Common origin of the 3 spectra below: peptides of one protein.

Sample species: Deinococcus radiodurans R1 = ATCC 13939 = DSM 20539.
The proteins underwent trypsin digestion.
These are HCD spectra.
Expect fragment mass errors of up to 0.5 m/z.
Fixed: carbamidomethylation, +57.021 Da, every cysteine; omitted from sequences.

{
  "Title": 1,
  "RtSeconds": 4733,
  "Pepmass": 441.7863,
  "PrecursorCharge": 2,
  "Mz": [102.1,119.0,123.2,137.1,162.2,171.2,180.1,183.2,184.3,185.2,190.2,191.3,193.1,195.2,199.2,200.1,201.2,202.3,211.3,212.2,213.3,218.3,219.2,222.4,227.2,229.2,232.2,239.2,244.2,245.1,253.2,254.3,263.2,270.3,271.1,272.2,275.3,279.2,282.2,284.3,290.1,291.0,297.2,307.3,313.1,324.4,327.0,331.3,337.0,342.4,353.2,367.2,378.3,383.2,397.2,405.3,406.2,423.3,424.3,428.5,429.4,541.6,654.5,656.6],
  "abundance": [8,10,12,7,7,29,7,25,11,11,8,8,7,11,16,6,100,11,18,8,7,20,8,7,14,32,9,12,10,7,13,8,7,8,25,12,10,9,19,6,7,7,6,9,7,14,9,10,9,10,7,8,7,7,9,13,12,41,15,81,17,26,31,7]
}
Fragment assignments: {"201.2": "a2+", "211.3": "b2-H2O+", "218.3": "y2+", "229.2": "b2+", "331.3": "y3+", "342.4": "b3+", "428.5": "y4+", "429.4": "y4+ isotope", "541.6": "y5+", "654.5": "y6+"}
Top candidate: DLLIPLAK, strong

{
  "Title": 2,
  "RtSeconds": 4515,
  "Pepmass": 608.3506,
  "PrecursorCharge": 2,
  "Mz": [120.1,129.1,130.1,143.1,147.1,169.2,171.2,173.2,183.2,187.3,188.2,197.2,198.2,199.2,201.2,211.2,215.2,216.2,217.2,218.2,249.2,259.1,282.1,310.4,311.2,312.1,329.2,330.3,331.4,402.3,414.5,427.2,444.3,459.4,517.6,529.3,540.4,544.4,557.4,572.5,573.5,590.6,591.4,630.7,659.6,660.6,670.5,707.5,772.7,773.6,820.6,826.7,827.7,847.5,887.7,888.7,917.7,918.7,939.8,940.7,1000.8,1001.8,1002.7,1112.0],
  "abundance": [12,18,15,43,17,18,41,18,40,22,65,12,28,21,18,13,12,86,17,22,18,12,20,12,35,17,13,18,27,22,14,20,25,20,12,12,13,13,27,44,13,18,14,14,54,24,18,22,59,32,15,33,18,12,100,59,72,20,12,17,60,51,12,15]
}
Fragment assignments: {"147.1": "y1+", "188.2": "a2+", "198.2": "b2-H2O+", "201.2": "y2-NH3+", "216.2": "b2+", "218.2": "y2+", "311.2": "b3-H2O+", "329.2": "b3+", "331.4": "y3+", "402.3": "y4+", "427.2": "b4-NH3+", "444.3": "b4+", "529.3": "a5+", "540.4": "b5-NH3+", "557.4": "b5+", "572.5": "y6+", "573.5": "y6+ isotope", "659.6": "y7+", "660.6": "y7+ isotope", "772.7": "y8+", "773.6": "y8+ isotope", "887.7": "y9+", "888.7": "y9+ isotope", "1000.8": "y10+"}
Top candidate: NTLDLSAVALAK, very strong

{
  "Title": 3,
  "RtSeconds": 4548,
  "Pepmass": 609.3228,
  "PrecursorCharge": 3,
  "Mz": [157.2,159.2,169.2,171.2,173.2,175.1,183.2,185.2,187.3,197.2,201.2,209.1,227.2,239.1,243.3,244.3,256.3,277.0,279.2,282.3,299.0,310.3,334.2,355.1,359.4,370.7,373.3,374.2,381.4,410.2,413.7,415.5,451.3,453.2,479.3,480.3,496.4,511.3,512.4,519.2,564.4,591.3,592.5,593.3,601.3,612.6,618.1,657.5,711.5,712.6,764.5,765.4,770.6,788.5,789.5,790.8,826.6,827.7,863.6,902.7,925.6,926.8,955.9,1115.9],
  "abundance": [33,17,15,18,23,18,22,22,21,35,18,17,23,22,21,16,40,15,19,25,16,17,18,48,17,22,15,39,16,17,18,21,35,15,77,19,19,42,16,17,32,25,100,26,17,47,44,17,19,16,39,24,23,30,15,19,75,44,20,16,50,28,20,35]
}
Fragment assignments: {"157.2": "y1-H2O+", "175.1": "y1+", "256.3": "y5++", "374.2": "y4+", "413.7": "y8++", "451.3": "b8++", "479.3": "b4+", "480.3": "b4+ isotope", "511.3": "y5+", "512.4": "y5+ isotope", "592.5": "b5+", "593.3": "b5+ isotope", "612.6": "y6+", "618.1": "y12++", "711.5": "y7+", "770.6": "b7-H2O+", "788.5": "b7+", "789.5": "b7+ isotope", "826.6": "y8+ or b16++", "925.6": "y9+", "926.8": "y9+ isotope", "1115.9": "b10+"}
Top candidate: (-17.03)-QETHLPVIVDVTHAAGR, very strong

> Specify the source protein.
Phospho-2-dehydro-3-deoxyheptonate aldolase/chorismate mutase (DR_1001, Q9RVM6).

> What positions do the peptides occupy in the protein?
NTLDLSAVALAK (285-296), QETHLPVIVDVTHAAGR (297-313), DLLIPLAK (315-322).

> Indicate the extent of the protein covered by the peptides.
Residues covered: 37; residues in the protein: 376; coverage: 10%.